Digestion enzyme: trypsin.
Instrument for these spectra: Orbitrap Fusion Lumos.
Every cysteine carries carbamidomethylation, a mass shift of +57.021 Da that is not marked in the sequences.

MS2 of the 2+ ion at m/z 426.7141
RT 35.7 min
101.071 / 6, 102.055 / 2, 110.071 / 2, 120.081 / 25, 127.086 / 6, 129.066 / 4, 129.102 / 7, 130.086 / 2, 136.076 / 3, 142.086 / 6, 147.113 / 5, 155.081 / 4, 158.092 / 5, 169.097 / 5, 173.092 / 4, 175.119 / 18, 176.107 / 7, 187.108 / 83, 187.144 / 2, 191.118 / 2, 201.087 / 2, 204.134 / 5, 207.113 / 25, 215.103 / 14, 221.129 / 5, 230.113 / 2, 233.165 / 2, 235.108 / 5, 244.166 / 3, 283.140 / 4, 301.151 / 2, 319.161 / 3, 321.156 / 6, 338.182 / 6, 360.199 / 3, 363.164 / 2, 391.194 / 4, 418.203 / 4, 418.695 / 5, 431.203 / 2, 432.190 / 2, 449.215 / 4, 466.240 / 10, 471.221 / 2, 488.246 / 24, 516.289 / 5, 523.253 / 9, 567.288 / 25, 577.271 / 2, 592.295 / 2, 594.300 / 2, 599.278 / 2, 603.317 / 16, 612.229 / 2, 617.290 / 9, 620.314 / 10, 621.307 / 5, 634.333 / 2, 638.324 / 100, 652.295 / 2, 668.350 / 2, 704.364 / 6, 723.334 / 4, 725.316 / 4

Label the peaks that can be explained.
175.12 (y(1)), 338.18 (y(2)), 466.24 (y(3)), 567.29 (y(4)), 638.32 (y(5)), 215.10 (b(2)), 158.09 (y(1)-NH3), 321.16 (y(2)-NH3), 449.22 (y(3)-NH3), 620.31 (y(5)-H2O), 360.20 (y(6)-H2O(2+)), 187.11 (a(2)), 418.20 (prec-NH3(2+)), 155.08 (int AT-H2O), 173.09 (int AT), 230.11 (int TQ), 283.14 (int ATQ-H2O), 301.15 (int ATQ), 101.07 (immonium Q), 136.08 (immonium Y)

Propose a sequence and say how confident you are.
1) DVATQYR: 99%